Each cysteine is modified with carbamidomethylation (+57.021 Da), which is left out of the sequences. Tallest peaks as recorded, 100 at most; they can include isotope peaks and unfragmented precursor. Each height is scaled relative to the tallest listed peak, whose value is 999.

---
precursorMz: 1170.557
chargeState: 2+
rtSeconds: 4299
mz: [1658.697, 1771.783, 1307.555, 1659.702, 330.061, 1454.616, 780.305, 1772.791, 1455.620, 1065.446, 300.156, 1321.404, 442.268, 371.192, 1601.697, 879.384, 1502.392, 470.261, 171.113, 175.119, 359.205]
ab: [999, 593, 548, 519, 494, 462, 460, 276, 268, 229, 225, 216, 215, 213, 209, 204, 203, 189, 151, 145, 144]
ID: AVEGLVLGFFNQGEVCTCPSR (99%)
PTMs: only the fixed ones | Molecular formula: C101H158N28O32S2 | Matched intensity: 84% | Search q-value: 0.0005 | Precursor neutral mass: 2339.099 Da | Order taken from the database: A1-V2, G4-L5, N11-Q12, G13-E14, C16-C18, P19-S20
Annotated peaks:
  171.113 b2
  175.119 y1
  300.156 b3
  359.205 y3
  442.268 a5
  470.261 b5
  780.305 y6
  879.384 y7
  1065.446 y9
  1307.555 y11
  1454.616 y12
  1455.620 y12+i
  1601.697 y13
  1658.697 y14
  1659.702 y14+i
  1771.783 y15
  1772.791 y15+i

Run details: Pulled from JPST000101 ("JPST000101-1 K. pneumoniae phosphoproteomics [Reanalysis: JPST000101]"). The biological source of the sample is Klebsiella pneumoniae. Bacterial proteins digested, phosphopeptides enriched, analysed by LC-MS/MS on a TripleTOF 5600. The digest was prepared with trypsin. Measurements were performed with TripleTOF 5600 as the instrument.